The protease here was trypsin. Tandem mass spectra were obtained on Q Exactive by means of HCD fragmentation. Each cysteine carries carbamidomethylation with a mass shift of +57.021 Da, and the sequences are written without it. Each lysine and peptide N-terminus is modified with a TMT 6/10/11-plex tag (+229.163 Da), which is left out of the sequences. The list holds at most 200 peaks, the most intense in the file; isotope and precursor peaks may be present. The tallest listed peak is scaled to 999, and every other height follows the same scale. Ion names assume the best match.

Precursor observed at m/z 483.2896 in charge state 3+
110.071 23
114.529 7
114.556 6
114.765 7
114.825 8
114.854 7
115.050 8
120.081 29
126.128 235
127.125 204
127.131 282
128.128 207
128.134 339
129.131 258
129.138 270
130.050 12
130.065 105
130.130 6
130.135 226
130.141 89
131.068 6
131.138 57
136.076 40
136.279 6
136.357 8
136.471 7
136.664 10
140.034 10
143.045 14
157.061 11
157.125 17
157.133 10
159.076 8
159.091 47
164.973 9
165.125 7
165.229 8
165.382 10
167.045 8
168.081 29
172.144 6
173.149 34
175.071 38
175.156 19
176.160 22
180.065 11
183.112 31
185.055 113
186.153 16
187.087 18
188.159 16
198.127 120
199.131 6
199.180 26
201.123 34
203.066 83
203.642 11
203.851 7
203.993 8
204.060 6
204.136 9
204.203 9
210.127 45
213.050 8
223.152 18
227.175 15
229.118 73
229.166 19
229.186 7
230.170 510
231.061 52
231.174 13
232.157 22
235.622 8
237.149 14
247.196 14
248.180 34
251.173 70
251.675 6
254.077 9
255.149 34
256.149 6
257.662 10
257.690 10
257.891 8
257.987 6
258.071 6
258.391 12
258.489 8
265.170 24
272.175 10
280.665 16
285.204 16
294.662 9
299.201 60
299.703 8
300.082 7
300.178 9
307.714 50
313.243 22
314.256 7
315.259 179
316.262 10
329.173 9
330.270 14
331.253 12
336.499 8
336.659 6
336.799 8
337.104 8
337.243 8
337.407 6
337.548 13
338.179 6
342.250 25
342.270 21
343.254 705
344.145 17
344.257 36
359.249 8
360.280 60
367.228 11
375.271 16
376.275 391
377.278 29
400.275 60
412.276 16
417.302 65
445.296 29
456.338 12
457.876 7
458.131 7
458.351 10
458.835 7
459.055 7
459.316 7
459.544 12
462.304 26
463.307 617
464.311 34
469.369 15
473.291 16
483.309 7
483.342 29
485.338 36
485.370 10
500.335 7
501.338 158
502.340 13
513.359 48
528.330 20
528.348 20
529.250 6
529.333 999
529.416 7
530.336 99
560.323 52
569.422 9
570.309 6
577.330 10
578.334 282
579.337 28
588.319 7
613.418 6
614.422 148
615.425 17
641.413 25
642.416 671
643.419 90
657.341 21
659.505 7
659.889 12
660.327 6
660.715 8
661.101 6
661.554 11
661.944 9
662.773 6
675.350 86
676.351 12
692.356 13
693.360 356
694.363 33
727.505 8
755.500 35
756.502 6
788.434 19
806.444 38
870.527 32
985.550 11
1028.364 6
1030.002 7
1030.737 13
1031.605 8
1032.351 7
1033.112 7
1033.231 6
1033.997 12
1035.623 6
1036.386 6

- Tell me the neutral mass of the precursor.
  1446.847 Da, from (m/z − 1.00728) × 3.

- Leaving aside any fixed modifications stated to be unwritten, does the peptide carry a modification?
  The answer is no.

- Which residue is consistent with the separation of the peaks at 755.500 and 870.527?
  Taking the difference yields 115.027, in agreement with aspartate (D), residue mass 115.027.

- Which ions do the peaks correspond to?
  376.275: y1+ +K; 463.307: y2+ +S; 232.157: y2++; 578.334: y3+ +D; 693.360: y4+ +D; 806.444: y5+ +L; 343.254: b1+ +L; 529.333: b2+ +W; 642.416: b3+ +L; 755.500: b4+ +L; 870.527: b5+ +D; 985.550: b6+ +D; 359.249: y1-NH3+; 445.296: y2-H2O+; 223.152: y2-H2O++; 560.323: y3-H2O+; 280.665: y3-H2O++; 675.350: y4-H2O+; 338.179: y4-H2O++; 788.434: y5-H2O+; 315.259: a1+; 501.338: a2+; 614.422: a3+; 727.505: a4+; 175.071: internal DS-CO; 185.055: internal DS-H2O; 199.180: internal LL-CO; 201.123: internal LD-CO; 203.066: internal DS; 227.175: internal LL; 229.118: internal LD; 231.061: internal DD; 344.145: internal LDD; 159.091: immonium W; 230.170: whole tag; 126.128: tag reporter; 127.125: tag reporter; 127.131: tag reporter; 128.128: tag reporter; 128.134: tag reporter; 129.131: tag reporter; 129.138: tag reporter; 130.130: tag reporter; 130.135: tag reporter; 130.141: tag reporter; 131.138: tag reporter; 231.174: whole tag 13C; 316.262: a1+ 13C; 344.257: b1+ 13C; 377.278: y1+ 13C; 464.311: y2+ 13C; 502.340: a2+ 13C; 530.336: b2+ 13C; 579.337: y3+ 13C; 615.425: a3+ 13C; 643.419: b3+ 13C; 676.351: y4-H2O+ 13C; 694.363: y4+ 13C; 756.502: b4+ 13C

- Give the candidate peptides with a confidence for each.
  LWLLDDSK
Posterior probability: 99%

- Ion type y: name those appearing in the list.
  y1, y2, y3, y4 and y5.

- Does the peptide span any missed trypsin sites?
  None.

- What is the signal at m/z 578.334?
  Ion y3+ is the peak at m/z 578.334: the last 3 residues (DSK), charge 1+.

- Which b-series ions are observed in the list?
  b1, b2, b3, b4, b5 and b6.